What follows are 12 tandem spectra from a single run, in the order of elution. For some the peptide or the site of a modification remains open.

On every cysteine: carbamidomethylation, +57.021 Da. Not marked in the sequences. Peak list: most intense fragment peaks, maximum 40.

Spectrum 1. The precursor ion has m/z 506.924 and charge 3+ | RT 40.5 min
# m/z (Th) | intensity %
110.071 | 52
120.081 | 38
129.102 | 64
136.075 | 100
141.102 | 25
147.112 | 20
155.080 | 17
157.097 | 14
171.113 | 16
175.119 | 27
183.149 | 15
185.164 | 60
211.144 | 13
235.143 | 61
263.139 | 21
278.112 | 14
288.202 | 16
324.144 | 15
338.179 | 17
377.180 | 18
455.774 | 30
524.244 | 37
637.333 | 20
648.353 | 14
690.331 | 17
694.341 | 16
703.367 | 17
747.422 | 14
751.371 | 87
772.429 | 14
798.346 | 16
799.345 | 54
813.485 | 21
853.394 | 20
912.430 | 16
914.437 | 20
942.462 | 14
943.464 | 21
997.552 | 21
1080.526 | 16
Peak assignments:
175.12,y1 +R
288.20,y2 +I
690.33,y5 +CNQ
853.39,y6 +Y
136.08,imm(Y)
Candidates:
1) TQQPPIYCNQIR with an M+1 precursor (55%)

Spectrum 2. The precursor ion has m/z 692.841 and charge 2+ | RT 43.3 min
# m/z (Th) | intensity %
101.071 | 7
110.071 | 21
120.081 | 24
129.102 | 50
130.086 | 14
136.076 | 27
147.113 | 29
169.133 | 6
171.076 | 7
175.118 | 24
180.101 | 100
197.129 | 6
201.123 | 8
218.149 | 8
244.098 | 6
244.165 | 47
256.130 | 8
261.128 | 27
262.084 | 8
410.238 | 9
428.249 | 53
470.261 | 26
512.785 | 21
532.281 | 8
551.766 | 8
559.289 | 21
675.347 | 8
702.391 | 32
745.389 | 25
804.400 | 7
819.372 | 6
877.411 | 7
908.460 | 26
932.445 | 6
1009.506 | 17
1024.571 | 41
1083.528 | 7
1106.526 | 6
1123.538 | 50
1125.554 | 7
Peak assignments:
147.11,y1 +K
244.17,y2 +P
428.25,y4 +PS
559.29,y5 +M
745.39,y7 +SV
908.46,y8 +Y
1009.51,y9 +T
1123.54,y10 +N
261.13,b2 +IM(ox)
129.10,y1-H2O
130.09,y1-NH3
410.24,y4-H2O
1106.53,y10-NH3
197.13,b2-CH4SO
262.08,internal M(ox)N
136.08,imm(Y)
Candidates:
1) IM(ox)NTYSVMPSPK with an M+1 precursor (99%)

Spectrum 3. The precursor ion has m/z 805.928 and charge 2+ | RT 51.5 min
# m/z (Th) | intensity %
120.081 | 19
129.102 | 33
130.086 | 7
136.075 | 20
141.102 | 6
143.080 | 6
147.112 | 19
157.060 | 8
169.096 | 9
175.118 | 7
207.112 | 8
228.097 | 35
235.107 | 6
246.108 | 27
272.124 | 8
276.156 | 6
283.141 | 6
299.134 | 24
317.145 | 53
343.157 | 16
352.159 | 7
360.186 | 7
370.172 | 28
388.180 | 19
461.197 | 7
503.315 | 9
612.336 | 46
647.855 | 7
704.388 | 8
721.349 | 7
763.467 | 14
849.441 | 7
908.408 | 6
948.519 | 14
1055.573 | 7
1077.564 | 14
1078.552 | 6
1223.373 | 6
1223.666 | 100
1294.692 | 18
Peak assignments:
147.11,y1 +K
276.16,y2 +E
503.32,y4 +KV
763.47,y6 +FI
1055.57,y8 +YE
1223.67,y10 +PA
612.34,y10^2+
1294.69,y11 +A
647.86,y11^2+
246.11,b3 +SSA
317.15,b4 +A
388.18,b5 +A
129.10,y1-H2O
130.09,y1-NH3
157.06,b2-H2O
228.10,b3-H2O
299.13,b4-H2O
370.17,b5-H2O
360.19,a5
141.10,internal AP-CO
143.08,internal AA
169.10,internal AP
207.11,internal AY-CO
235.11,internal AY
721.35,internal PAYEFI
120.08,imm(F)
136.08,imm(Y)
Candidates:
1) SSAAAPAYEFIKVEK (99%)

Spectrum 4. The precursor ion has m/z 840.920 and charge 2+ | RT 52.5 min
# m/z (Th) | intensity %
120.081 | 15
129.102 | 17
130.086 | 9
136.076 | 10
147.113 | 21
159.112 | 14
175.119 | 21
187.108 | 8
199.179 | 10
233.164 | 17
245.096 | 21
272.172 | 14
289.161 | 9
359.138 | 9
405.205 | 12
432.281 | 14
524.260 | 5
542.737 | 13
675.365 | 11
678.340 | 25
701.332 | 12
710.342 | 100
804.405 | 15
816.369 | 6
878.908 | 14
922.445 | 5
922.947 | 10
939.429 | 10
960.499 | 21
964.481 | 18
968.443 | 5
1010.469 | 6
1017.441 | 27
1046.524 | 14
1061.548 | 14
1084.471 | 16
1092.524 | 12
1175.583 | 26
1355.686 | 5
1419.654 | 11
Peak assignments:
147.11,y1 +K
432.28,y4 +TAL
675.37,y7 +AGD
804.41,y8 +E
960.50,y10 +GV
1061.55,y11 +T
1175.58,y12 +N
710.34,y14^2+ +PM(ox)
129.10,y1-H2O
130.09,y1-NH3
1355.69,y14-CH4SO
678.34,y14-CH4SO^2+
701.33,y14-H2O^2+
233.16,a2
245.10,internal PM(ox)
359.14,internal PM(ox)N
120.08,imm(F)
Candidates:
1) FLPM(ox)NTGVEAGDTALK with an M+1 precursor (98%)

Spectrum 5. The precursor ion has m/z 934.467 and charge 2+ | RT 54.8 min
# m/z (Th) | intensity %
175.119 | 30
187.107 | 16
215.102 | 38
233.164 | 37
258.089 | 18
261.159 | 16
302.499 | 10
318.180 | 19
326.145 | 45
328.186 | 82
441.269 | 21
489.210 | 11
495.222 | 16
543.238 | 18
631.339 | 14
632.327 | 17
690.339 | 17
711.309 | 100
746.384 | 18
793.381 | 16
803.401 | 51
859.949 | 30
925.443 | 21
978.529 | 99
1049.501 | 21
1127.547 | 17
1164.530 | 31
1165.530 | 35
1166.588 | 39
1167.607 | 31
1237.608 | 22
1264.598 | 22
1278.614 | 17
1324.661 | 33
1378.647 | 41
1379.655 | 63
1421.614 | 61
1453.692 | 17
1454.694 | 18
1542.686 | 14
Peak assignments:
175.12,y1 +R
631.34,y5
978.53,y8 +PHL
1166.59,y10 +GM
1237.61,y11 +A
1324.66,y12 +S
1453.69,y13 +E
543.24,b5
925.44,precursor-NH3^2+
328.19,internal VLD
1454.69,y13 13C
Candidates:
1) SPTQESAGMPHLEVLDR with an M+1 precursor (75%)

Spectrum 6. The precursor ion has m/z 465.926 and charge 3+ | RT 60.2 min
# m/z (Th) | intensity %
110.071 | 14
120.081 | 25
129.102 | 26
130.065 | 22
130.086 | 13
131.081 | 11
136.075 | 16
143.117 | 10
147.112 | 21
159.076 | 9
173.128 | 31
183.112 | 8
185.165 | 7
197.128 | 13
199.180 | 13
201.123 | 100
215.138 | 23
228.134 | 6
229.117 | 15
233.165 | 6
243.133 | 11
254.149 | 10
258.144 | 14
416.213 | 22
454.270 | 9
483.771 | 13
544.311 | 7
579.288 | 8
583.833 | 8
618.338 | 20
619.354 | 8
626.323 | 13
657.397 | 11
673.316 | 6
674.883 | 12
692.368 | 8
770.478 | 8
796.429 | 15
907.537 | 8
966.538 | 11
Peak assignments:
147.11,y1 +K
626.32,y5
796.43,y7 +GI
966.54,y9 +GL
483.77,y9^2+
583.83,y11^2+ +SL
229.12,b2 +DL
129.10,y1-H2O
130.09,y1-NH3
258.14,y2-NH3
201.12,a2
228.13,internal GLG
110.07,imm(H)
Candidates:
1) DLSLGLGIHDVQK with an M+1 precursor (85%)

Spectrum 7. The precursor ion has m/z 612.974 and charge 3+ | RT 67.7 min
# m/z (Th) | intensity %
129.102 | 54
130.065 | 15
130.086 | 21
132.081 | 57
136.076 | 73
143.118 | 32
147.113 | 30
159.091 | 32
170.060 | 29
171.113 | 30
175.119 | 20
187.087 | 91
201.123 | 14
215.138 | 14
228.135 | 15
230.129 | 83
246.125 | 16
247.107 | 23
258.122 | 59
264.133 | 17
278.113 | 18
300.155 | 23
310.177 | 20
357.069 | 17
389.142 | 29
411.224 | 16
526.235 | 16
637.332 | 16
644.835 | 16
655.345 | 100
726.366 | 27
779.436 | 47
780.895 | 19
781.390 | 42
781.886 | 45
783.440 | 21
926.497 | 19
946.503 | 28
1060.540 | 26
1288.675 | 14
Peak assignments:
147.11,y1 +K
310.18,y2 +Y
411.22,y3 +T
655.35,y5 +PF
783.44,y6 +K
946.50,y7 +Y
1060.54,y8 +N
1288.68,y10 +N(deam)L
644.84,y10^2+
726.37,y11^2+ +Y
258.12,b2 +AW
129.10,y1-H2O
130.09,y1-NH3
637.33,y5-H2O
781.39,y12-H2O^2+
781.89,y12-NH3^2+
230.13,a2
228.14,internal LN
278.11,internal NY
136.08,imm(Y)
159.09,imm(W)
Candidates:
1) AWQYN(deam)LNYKPFTYK (95%)

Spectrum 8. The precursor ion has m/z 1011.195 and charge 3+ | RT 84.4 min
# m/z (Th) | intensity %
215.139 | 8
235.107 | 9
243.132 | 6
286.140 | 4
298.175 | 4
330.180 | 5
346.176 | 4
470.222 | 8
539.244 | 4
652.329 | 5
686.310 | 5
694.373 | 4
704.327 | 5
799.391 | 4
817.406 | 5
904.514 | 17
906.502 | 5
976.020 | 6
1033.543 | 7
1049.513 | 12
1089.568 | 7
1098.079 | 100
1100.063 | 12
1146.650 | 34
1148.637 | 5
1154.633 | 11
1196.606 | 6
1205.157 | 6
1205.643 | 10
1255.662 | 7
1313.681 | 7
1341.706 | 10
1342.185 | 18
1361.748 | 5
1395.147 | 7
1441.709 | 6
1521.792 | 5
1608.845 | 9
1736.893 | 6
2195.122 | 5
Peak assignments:
1146.65,y10
1521.79,y13 +CSK
1608.85,y14 +S
1736.89,y15 +Q
976.02,y17^2+ +TL
1098.08,y19^2+ +PF
1154.63,y20^2+ +I
1205.16,y21^2+ +T
1255.66,y22^2+ +T
1341.71,y24^2+ +GD
235.11,b2 +FS
2195.12,b20
1089.57,y19-NH3^2+
330.18,b3-H2O
704.33,b7-H2O
817.41,b8-H2O
215.14,internal TI
243.13,internal LE
286.14,internal IGD
346.18,internal PFT
Candidates:
1) FSIGDTTIPFTLQSCSKPLTYAIALER with an M+2 precursor (90%)

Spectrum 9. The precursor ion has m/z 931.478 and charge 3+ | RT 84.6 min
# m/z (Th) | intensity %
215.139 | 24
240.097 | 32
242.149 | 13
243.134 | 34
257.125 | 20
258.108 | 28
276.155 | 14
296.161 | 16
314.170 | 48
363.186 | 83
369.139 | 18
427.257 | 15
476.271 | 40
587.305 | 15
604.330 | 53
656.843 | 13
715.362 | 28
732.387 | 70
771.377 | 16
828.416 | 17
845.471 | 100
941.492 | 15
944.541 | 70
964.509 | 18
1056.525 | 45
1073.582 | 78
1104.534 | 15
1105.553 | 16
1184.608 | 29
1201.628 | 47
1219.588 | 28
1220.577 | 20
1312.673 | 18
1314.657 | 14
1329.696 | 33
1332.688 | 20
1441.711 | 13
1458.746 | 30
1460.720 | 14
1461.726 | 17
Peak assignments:
276.16,y2 +EK
363.19,y3 +S
476.27,y4 +L
604.33,y5 +Q
732.39,y6 +Q
845.47,y7 +L
944.54,y8 +V
1073.58,y9 +E
1201.63,y10 +Q
1329.70,y11 +Q
1458.75,y12 +E
243.13,b2 +EL
314.17,b3 +A
427.26,b4 +L
828.42,b8
941.49,b9 +L
1056.53,b10 +D
1219.59,b11 +Y
1461.73,b13 +LE
587.31,y5-NH3
715.36,y6-NH3
1184.61,y10-NH3
1312.67,y11-NH3
656.84,y11-NH3^2+
1441.71,y12-NH3
296.16,b3-H2O
1314.66,b12-H2O
215.14,a2
240.10,internal QE-H2O
242.15,internal LQ
257.13,internal QQ
258.11,internal QE
Candidates:
1) ELALSQEGLDYLEQQEVLQQLSEK with an M+2 precursor (99%)

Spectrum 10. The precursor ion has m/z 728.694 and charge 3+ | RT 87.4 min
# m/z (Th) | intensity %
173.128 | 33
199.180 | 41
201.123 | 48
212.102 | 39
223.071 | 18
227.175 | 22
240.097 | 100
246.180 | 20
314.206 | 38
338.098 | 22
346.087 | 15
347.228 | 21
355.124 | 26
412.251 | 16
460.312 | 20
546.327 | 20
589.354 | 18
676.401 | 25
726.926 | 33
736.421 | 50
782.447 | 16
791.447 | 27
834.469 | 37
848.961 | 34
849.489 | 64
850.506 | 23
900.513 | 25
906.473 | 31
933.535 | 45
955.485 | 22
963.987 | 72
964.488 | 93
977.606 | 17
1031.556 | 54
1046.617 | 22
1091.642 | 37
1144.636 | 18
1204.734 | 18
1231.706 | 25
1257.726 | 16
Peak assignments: no assignments
Candidates: none found

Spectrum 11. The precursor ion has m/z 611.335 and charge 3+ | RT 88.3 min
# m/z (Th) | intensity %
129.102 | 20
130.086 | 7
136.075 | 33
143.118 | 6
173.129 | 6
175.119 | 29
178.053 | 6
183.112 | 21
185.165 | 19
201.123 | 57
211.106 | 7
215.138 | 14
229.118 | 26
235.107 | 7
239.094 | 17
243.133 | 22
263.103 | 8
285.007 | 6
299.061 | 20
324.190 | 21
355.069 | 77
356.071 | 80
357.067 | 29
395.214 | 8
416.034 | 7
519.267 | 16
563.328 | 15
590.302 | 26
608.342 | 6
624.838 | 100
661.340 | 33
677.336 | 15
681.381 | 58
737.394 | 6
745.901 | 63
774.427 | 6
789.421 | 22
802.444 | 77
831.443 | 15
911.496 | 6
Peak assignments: no assignments
Candidates: unknown

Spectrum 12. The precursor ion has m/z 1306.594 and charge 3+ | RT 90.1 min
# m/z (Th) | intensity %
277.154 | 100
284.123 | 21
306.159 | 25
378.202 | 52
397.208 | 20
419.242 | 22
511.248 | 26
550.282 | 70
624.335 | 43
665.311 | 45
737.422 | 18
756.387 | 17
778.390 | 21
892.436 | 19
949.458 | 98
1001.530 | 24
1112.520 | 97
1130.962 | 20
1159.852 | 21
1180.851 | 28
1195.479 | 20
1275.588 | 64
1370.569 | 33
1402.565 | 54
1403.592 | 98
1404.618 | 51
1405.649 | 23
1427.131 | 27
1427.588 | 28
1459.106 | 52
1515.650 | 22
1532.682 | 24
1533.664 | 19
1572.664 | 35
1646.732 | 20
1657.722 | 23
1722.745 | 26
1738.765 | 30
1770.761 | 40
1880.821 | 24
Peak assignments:
306.16,y2 +MR
419.24,y3 +L
550.28,y4 +M
665.31,y5 +D
778.39,y6 +I
892.44,y7 +N
949.46,y8 +G
1112.52,y9 +Y
1275.59,y10 +Y
1532.68,y12 +EQ
1646.73,y13 +N
1402.57,y24^2+
1459.11,y25^2+ +L
1515.65,y26^2+ +I
1572.66,y27^2+ +N
1657.72,y29^2+ +GL
1770.76,y31^2+ +PE
1180.85,y31^3+
277.15,b2 +IY
378.20,b3 +T
1001.53,b9
1370.57,y24-CH4SO^2+
1738.77,y31-CH4SO^2+
756.39,b7-H2O
284.12,internal PEG
397.21,internal PEGL
511.25,internal PEGLN
624.34,internal PEGLNI
Candidates:
1) IYTPEGLNILGNMIEGNADSM(ox)NEQYYGNIDMLMR and a sodium ion in place of a proton (+21.982 Da), position not fixed by the fragments (60%)
2) IYTPEGLNILGNM(ox)IEGNADSMNEQYYGNIDMLMR and a sodium ion in place of a proton (+21.982 Da), position not fixed by the fragments (30%)

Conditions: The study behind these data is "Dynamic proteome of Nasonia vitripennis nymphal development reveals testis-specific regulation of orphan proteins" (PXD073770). Origin (species): Nasonia vitripennis. The protein sample was treated with trypsin for digestion. Mass spectrometer used: Q Exactive HF.